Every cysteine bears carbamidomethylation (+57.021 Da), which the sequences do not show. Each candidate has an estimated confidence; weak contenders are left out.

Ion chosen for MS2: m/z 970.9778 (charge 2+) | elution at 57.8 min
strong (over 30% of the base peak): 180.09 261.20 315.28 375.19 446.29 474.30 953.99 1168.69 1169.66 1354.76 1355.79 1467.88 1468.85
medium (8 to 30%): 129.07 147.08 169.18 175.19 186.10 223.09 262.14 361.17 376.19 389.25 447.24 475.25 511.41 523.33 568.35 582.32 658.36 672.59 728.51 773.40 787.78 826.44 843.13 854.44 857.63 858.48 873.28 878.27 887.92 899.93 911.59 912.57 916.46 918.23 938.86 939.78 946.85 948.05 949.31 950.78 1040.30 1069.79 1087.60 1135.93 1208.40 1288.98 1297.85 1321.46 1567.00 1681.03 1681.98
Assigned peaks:
  129.07 y1-H2O
  147.08 y1
  261.20 b2
  315.28 y3
  375.19 b3
  376.19 b3 13C
  446.29 a4
  474.30 b4
  475.25 b4 13C
  511.41 y5
  568.35 y6
  728.51 y7
  773.40 b7
  857.63 y8
  858.48 y8 13C
  1168.69 y11
  1169.66 y11 13C
  1297.85 y12
  1354.76 y13
  1355.79 y13 13C
  1467.88 y14
  1468.85 y14 13C
  1567.00 y15
  1681.03 y16
  1681.98 y16 13C
Best hit: IM[Oxidation]NVIGEPVDECGPVPAK
Estimated probability: 0.99
Formula: C83H137N21O28S2 | Share of listed intensity explained: 61% | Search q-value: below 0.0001 | Protein: ATP synthase subunit beta (ATPB, A0A125YYY5) | Species: Toxoplasma gondii

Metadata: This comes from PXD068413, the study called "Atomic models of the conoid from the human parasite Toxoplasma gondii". Origin (species): Toxoplasma gondii. Enzyme used for proteolysis: trypsin. The mass spectrometer was Orbitrap Eclipse. Fragment tolerance: 0.5 m/z.